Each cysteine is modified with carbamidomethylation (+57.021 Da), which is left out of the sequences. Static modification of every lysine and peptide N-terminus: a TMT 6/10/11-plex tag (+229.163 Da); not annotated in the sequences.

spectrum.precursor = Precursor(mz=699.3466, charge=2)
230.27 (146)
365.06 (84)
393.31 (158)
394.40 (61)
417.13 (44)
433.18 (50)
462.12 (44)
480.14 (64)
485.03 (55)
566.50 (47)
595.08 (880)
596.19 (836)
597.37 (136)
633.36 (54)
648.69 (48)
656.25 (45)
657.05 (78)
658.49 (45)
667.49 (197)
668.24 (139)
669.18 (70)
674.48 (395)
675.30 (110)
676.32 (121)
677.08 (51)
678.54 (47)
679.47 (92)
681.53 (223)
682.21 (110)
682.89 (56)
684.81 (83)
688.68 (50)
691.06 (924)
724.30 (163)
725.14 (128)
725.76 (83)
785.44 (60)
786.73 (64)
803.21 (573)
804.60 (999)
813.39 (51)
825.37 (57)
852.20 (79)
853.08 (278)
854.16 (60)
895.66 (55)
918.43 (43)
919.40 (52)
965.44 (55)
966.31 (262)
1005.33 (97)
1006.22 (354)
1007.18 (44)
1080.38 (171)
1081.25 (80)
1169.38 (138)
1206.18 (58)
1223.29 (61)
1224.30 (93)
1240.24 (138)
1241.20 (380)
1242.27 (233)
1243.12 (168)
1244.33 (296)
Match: YSDEQLNSGR 99%
Theoretical neutral mass: 1396.6786 Da
Backbone bonds with an ion: 6 of 9
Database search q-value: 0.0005
Order not fixed by the main ion series: N7-R10
Assigned peaks: 433.18 = y4, 674.48 = y6, 803.21 = y7, 918.43 = y8, 1005.33 = y9, 393.31 = b1, 480.14 = b2, 595.08 = b3, 724.30 = b4, 852.20 = b5, 965.44 = b6, 656.25 = y6-H2O, 785.44 = y7-H2O, 462.12 = b2-H2O, 365.06 = a1, 675.30 = y6 13C

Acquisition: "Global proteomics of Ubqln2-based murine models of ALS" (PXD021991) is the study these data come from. Species listed for the study: Homo sapiens and Mus musculus. Sample conditions: material: hippocampus; tmt channels: Ubqln2 knockout and wild type littermates mixed; method: TMT10-plex SPS-MS3, Orbitrap Fusion; fraction: 7. The enzyme used for digestion was trypsin. MS2 fragmentation method: CID. Fragment tolerance: 0.5 m/z.